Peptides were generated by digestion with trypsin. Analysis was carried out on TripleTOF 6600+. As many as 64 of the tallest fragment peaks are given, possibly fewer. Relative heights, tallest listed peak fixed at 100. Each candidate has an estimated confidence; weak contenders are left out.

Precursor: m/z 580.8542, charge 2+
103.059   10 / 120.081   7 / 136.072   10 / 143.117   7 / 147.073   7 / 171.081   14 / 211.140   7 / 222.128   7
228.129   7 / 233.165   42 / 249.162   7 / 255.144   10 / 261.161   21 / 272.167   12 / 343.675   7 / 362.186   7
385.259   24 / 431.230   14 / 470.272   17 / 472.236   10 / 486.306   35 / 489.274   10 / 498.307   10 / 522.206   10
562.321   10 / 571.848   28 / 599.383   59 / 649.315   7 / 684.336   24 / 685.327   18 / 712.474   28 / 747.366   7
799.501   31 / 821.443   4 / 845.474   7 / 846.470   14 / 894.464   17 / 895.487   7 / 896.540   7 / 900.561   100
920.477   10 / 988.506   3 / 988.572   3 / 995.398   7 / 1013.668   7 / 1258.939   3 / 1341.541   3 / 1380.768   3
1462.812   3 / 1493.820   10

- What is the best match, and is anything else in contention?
  FLTSLITIPR
Match confidence: 0.99
Close rivals: -

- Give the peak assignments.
  F immonium 120.081 | a2 233.165 | y2-17 255.144 | b2 261.161 | y2 272.167 | y3 385.259 | b4-18 431.230 | y4 486.306 | y9-18^2 498.307 | b5 562.321 | p-18^2 571.848 | y5 599.383 | y6 712.474 | y7 799.501 | y8 900.561